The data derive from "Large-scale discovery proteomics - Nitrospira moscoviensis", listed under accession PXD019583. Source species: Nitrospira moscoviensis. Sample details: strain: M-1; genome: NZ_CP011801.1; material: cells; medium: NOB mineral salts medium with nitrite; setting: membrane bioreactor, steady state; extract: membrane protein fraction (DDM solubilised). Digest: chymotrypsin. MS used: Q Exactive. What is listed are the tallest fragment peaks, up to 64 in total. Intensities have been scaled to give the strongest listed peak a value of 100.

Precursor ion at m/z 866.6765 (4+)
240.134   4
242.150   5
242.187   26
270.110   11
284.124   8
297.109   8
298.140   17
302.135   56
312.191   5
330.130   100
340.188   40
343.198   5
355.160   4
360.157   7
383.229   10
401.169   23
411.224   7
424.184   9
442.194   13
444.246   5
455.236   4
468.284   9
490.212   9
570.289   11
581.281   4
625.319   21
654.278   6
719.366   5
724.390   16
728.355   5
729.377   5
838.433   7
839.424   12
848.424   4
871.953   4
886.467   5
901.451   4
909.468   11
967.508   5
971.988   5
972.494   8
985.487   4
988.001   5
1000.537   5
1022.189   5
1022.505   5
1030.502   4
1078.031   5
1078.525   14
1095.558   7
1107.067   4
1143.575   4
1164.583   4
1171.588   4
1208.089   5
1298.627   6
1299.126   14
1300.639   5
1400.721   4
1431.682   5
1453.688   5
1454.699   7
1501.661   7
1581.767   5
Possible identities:
  (fo)-SDVAPEIKPGDTAPDFTLKDQDQKDVKLSDY [moderate, 80%]
Neutral mass: 3462.677 Da
Peak annotations:
330.130 → b3
302.135 → a3
340.188 → internal PEI
242.187 → internal IK
401.169 → b4
625.319 → y5
298.140 → internal APE
724.390 → y6
1299.126 → y23++ isotope
1078.525 → y29+++
442.194 → internal PGDTA
839.424 → y7
270.110 → internal PGD
468.284 → internal PEIK
297.109 → y2
284.124 → internal APD
972.494 → y16++ isotope
1095.558 → y9
411.224 → internal APEI
360.157 → internal PDF
1454.699 → y12 isotope
1298.627 → y23++
1581.767 → y13
1022.505 → b10
1078.031 → y18++
967.508 → y8
343.198 → internal KDV
1453.688 → y12
971.988 → y16++
444.246 → internal KLSD